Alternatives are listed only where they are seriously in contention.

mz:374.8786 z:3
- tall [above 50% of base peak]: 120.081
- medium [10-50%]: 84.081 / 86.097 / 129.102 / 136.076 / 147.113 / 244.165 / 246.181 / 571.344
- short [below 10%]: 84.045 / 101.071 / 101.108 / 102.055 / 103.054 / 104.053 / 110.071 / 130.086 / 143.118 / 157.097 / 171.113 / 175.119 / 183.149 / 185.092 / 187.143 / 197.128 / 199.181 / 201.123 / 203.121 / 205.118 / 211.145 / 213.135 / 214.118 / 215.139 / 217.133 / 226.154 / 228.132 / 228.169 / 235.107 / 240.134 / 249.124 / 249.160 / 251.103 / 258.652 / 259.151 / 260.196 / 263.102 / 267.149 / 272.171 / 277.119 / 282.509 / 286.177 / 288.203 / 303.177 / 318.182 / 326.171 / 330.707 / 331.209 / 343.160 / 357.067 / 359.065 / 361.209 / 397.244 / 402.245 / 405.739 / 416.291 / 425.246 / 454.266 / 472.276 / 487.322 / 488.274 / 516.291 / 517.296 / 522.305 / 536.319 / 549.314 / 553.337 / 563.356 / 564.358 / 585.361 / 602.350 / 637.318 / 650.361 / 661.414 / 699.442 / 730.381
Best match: FFEKPIDVK
Posterior probability: 99%
Chemical formula: C55H83N11O14; Precursor mass error: +1.7 ppm; Matched intensity: 62%; Backbone bonds with an ion: 6 of 8; From protein: TBC1 domain family member 8B (TBC1D8B, Q0IIM8); Observed mass: 1121.614 Da
Matched peaks: y1+ = 147.113; y2+ = 246.181; y3+ = 361.209; y5+ = 571.344; y5++ = 286.177; y6+ = 699.442; y8++ = 488.274; y1-H2O+ = 129.102; y1-NH3+ = 130.086; y2-H2O+ = 228.169; y5-H2O+ = 553.337; y7-H2O++ = 405.739; a2+ = 267.149; PI-CO internal = 183.149; PI internal = 211.145; KP internal = 226.154; FE-CO internal = 249.124; FE internal = 277.119; PID internal = 326.171; KPID internal = 454.266; imm. E-H2O = 84.045; imm. K-NH3 = 84.081; imm. L/I = 86.097; imm. K = 101.108; imm. E = 102.055; imm. F = 120.081

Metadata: Species in the dataset: Homo sapiens and Mus musculus. Digestion protease: trypsin. Data were collected on Q Exactive.